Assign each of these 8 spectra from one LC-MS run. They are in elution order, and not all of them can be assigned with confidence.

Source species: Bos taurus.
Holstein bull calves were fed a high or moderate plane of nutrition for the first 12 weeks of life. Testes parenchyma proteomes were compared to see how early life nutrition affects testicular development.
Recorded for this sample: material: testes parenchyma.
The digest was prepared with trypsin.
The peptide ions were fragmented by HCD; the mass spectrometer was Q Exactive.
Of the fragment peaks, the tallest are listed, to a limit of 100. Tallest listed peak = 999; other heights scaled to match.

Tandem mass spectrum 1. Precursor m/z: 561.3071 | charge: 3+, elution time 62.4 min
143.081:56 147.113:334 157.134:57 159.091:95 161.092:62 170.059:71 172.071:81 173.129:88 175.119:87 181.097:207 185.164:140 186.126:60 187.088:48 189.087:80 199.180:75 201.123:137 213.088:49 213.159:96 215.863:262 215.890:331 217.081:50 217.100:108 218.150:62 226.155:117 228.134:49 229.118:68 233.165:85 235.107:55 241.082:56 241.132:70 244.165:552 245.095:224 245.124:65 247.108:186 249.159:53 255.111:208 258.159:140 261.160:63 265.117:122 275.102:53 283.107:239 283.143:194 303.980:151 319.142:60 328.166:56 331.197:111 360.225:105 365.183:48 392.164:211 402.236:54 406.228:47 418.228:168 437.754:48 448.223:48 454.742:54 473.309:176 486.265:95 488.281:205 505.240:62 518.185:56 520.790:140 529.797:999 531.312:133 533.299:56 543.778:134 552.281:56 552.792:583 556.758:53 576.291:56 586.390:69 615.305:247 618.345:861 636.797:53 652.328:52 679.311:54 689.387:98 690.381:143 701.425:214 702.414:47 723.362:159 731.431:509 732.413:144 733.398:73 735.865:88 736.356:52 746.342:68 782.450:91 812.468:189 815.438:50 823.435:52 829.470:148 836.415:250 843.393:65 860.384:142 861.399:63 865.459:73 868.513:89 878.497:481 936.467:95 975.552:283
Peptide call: GPKFKM[+15.9949]PFLSISSPK isolated at M+2
Probability correct: 0.65
Could also be: GP[+15.9949]KFKMPFLSISSPK isolated at M+2 (confidence 0.20)
From protein: AHNAK nucleoprotein (AHNAK, A0A3Q1NE82); Taxon: Bos taurus; Precursor neutral mass: 1680.899 Da (M+2 peak)
Explained peaks (first sequence): 147.113 y1 | 226.155 y2-H2O | 244.165 y2 | 331.197 y3 | 392.164 int M[+15.9949]PF | 418.228 y4 | 488.281 y9 2+ | 531.312 y5 | 552.792 y10-H2O 2+ | 618.345 y6 | 690.381 y12-H2O 2+ | 731.431 y7 | 878.497 y8 | 975.552 y9

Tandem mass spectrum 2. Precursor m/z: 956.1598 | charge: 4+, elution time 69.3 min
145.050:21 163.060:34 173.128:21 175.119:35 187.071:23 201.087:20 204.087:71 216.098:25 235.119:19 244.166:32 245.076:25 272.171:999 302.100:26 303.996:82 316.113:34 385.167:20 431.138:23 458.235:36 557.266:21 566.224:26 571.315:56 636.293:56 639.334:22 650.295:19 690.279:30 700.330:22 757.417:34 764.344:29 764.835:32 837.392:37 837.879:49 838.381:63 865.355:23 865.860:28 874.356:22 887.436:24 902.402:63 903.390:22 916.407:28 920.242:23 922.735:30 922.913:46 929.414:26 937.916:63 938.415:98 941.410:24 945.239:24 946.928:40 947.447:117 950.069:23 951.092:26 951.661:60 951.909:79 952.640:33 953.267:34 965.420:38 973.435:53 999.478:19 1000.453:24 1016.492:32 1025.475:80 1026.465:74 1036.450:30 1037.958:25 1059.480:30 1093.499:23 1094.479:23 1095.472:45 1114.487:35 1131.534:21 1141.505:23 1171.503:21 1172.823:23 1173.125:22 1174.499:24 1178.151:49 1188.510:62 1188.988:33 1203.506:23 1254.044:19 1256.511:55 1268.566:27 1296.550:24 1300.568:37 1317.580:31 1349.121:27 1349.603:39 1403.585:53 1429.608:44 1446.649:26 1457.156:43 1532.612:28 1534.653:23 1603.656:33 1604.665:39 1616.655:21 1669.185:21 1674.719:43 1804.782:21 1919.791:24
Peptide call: QSSVVRETEN[+0.9840]GEEGEDEAAEFGEEDLFHQQGDPR
Probability correct: 0.85
Molecular formula: C157H233N45O67; Error: -2.8 ppm; From protein: Lamin-B2 (LMNB2, F1MJI7); Taxon: Bos taurus; Precursor neutral mass: 3820.610 Da
Explained peaks: 175.119 y1 | 187.071 int GE | 201.087 int EA | 216.098 b2 | 245.076 int EN[+0.9840] | 272.171 y2 | 302.100 int EN[+0.9840]G | 316.113 int GEE | 385.167 b4-NH3 | 431.138 int EN[+0.9840]GE | 557.266 b10-H2O 2+ | 650.295 b12-H2O 2+ | 700.330 y6 | 764.344 y13 2+ | 837.392 y7 | 837.879 y14 2+ | 838.381 y14 2+ M+1 | 865.355 b16-H2O 2+ | 865.860 b16-NH3 2+ | 874.356 b16 2+ | 902.402 y15 2+ | 929.414 y16-NH3 2+ | 937.916 y16 2+ | 938.415 y16 2+ M+1 | 951.661 precursor-H2O 4+ | 951.909 precursor-NH3 4+ | 973.435 y17 2+ | 999.478 b9-NH3 | 1016.492 b9 | 1037.958 y18 2+ | 1095.472 y19 2+ | 1114.487 b10-NH3 | 1131.534 b10 | 1171.503 b11-NH3 | 1188.510 y21 2+ | 1296.550 b24-H2O 2+ | 1300.568 b12-NH3 | 1317.580 b12 | 1403.585 y25 2+ | 1429.608 b13-NH3 | 1446.649 b13 | 1616.655 b29-H2O 2+ | 1674.719 y14

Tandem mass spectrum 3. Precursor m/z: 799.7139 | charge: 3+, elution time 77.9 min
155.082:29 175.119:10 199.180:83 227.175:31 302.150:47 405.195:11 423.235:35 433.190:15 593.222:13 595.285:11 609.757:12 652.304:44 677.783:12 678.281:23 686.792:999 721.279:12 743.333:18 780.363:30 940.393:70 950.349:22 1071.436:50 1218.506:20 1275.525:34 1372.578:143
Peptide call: unassigned
Precursor neutral mass: 2396.120 Da

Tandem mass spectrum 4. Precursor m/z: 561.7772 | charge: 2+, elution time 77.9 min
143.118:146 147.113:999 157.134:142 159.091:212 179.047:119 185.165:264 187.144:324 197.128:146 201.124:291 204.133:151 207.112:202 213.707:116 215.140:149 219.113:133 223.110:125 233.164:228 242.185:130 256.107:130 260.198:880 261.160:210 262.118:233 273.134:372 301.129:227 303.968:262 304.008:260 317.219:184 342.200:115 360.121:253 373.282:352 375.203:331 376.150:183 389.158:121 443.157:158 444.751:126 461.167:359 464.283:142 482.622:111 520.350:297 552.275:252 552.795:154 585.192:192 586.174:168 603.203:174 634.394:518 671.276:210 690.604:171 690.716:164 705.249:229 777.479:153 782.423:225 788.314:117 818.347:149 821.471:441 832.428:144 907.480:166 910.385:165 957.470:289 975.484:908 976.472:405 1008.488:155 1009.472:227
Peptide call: FD[-18.0106]DENFILK
Probability correct: 0.40
Could also be: FDD[-18.0106]ENFILK (confidence 0.40); FDDE[-18.0106]NFILK (confidence 0.10)
Precursor neutral mass: 1121.540 Da
Explained peaks (first sequence): 147.113 y1 | 242.185 y2-H2O | 260.198 y2 | 360.121 b3 | 373.282 y3 | 375.203 int NFI | 520.350 y4 | 585.192 b5-H2O | 586.174 b5-NH3 | 603.203 b5 | 634.394 y5 | 957.470 y8-H2O | 975.484 y8

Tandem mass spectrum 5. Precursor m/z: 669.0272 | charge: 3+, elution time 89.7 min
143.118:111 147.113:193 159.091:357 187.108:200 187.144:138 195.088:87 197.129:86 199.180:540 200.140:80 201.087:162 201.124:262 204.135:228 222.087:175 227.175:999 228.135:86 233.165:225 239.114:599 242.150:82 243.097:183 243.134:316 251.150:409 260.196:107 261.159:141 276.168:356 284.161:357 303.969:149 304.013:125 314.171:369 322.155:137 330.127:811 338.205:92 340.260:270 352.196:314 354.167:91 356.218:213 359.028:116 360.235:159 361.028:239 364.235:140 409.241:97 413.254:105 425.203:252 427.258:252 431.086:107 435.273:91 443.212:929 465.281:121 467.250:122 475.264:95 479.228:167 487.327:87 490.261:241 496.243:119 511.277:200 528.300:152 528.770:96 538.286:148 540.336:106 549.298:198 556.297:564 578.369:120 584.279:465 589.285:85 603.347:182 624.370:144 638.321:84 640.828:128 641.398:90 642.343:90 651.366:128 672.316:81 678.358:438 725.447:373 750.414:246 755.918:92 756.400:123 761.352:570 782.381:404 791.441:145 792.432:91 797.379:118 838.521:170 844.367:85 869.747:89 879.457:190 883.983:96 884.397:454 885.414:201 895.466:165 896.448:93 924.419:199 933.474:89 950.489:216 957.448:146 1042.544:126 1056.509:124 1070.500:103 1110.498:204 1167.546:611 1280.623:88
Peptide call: THILLFLPK[+58.0055]SVSDYEGK
Probability correct: 0.75
Precursor neutral mass: 2004.060 Da
Explained peaks: 147.113 y1 | 187.108 y2-NH3 | 204.135 y2 | 239.114 b2 | 340.260 int ILL | 352.196 b3 | 364.235 int HIL | 465.281 b4 | 487.327 int ILLF | 496.243 y4 | 578.369 b5 | 584.279 y10 2+ | 640.828 y11 2+ | 672.316 int PK[+58.0055]SVSD | 725.447 b6 | 797.379 y7 | 838.521 b7 | 883.983 y15 2+ | 884.397 y8 | 1070.500 y9 | 1167.546 y10 | 1280.623 y11

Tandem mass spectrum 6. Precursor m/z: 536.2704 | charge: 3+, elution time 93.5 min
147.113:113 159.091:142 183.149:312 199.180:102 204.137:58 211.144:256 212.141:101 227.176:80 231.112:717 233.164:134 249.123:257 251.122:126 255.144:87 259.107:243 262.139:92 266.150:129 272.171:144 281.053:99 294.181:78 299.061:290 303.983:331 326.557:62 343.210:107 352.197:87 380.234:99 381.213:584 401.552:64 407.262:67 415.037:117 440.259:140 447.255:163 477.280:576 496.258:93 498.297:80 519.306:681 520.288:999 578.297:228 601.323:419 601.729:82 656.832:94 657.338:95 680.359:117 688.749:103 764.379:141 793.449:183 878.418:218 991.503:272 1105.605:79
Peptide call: EFEPLLNWMK[+57.0215]DK
Probability correct: 0.75
Precursor neutral mass: 1605.789 Da
Explained peaks: 147.113 y1 | 159.091 immonium W | 249.123 a2 | 259.107 b2-H2O | 262.139 y2 | 447.255 y3 | 496.258 y7 2+ | 578.297 y4 | 601.323 y9 2+ | 764.379 y5 | 878.418 y6 | 991.503 y7

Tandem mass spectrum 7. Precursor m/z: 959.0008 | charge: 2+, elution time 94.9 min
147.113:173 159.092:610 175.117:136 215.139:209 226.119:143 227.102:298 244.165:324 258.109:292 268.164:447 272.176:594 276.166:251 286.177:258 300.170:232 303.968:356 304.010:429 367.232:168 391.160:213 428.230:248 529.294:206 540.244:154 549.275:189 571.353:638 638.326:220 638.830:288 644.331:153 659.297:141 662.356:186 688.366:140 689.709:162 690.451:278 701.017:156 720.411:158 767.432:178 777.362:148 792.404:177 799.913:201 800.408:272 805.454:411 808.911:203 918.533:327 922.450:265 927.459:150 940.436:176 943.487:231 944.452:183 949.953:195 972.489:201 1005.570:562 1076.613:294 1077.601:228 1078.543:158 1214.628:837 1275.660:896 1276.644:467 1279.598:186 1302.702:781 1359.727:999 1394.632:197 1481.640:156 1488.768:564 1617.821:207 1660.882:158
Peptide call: WLQEGPEASLSFPVVTR isolated at M+1
Probability correct: 0.99
Molecular formula: C88H134N22O26; From protein: Sialoadhesin (SIGLEC1, E1BGL8); Taxon: Bos taurus; Precursor neutral mass: 1915.987 Da (M+1 peak)
Explained peaks: 159.092 immonium W | 175.117 y1 | 227.102 int PE | 258.109 int QE | 272.176 a2 | 276.166 y2 | 300.170 b2 | 428.230 b3 | 540.244 b4-NH3 | 571.353 y5 | 799.913 y15-H2O 2+ | 800.408 y15-NH3 2+ | 805.454 y7 | 808.911 y15 2+ | 918.533 y8 | 1005.570 y9 | 1076.613 y10 | 1302.702 y12 | 1359.727 y13 | 1488.768 y14

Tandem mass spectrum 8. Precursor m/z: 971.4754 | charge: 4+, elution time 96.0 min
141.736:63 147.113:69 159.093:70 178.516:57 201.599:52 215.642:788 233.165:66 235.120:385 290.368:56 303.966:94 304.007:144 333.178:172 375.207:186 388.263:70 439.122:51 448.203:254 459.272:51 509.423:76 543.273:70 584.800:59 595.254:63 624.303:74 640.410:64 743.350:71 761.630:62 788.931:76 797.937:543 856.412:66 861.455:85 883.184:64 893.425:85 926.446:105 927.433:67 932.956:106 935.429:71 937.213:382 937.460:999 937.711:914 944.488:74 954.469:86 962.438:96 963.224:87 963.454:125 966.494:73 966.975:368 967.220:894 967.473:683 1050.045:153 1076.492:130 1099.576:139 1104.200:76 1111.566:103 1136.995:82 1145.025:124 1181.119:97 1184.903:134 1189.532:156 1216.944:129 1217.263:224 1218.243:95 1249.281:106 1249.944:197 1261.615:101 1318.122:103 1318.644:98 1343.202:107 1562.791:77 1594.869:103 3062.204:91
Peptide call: HPPEDGKPNYLNC[+57.0215]YVYGFHPPQIEIDLLKN[+0.9840]GEK
Probability correct: 0.90
Molecular formula: C177H260N44O53S; Error: +0.0 ppm; Precursor neutral mass: 3881.872 Da
Explained peaks: 147.113 y1 | 235.120 b2 | 333.178 y3 | 448.203 y4 | 624.303 int PPEDGK | 743.350 b7-H2O | 788.931 y14-H2O 2+ | 797.937 y14 2+ | 937.213 y32 4+ | 937.460 y32 4+ M+1 | 937.711 y32 4+ M+2 | 966.975 precursor-H2O 4+ | 967.220 precursor-NH3 4+ | 967.473 precursor-NH3 4+ M+1 | 1050.045 y18 2+ | 1076.492 b18 2+ | 1099.576 y19 2+ | 1145.025 b19 2+ | 1181.119 y20 2+ | 1216.944 y31 3+ | 1249.281 y32 3+ | 1594.869 y14